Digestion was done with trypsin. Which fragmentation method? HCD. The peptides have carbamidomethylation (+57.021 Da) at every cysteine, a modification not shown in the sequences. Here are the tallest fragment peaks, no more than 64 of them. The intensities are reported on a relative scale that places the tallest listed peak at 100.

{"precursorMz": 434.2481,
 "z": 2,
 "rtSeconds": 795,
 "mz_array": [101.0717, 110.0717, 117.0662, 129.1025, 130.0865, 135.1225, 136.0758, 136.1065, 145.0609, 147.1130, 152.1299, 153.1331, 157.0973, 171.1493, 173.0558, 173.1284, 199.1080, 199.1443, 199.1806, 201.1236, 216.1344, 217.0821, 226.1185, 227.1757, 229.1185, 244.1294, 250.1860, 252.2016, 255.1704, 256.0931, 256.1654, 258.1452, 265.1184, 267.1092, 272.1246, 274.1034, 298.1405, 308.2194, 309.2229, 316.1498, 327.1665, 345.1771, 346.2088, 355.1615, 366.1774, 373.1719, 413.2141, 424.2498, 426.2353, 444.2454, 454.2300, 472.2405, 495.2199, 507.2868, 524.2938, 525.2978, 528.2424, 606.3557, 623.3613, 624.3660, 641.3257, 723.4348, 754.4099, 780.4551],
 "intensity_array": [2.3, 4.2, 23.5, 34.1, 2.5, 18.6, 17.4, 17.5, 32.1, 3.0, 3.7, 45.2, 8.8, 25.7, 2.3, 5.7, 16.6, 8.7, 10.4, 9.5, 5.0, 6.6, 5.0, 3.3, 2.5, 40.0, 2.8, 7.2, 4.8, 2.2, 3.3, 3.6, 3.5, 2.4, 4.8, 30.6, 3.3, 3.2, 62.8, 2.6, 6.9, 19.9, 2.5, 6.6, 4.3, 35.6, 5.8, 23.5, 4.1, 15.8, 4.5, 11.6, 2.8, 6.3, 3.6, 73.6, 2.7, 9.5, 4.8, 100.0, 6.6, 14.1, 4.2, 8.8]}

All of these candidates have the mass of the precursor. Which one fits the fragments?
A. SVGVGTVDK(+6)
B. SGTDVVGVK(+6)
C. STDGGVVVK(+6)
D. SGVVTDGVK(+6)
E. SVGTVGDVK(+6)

Answer: D
The matched b and y ions number 5 for A, 6 for B, 3 for C, 11 for D and 8 for E.

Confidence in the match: almost certain
Interpreted peaks: {"117.0662": "a2", "129.1025": "int GV-CO", "135.1225": "y1-H2O", "136.1065": "y1-NH3", "145.0609": "b2", "153.1331": "y1", "157.0973": "int GV", "171.1493": "int VV-CO", "173.0558": "int DG", "173.1284": "int VT-CO", "199.1443": "int VV", "201.1236": "int VT", "216.1344": "a3", "217.0821": "int TD", "226.1185": "b3-H2O", "244.1294": "b3", "252.2016": "y2", "256.0931": "int TDG-H2O", "256.1654": "int GVV", "272.1246": "int DGV", "274.1034": "int TDG", "298.1405": "int VTD-H2O", "309.2229": "y3", "316.1498": "int VTD", "373.1719": "int VTDG", "424.2498": "y4", "426.2353": "b5-H2O", "444.2454": "b5", "507.2868": "y5-H2O", "525.2978": "y5", "606.3557": "y6-H2O", "624.3660": "y6", "723.4348": "y7", "780.4551": "y8"}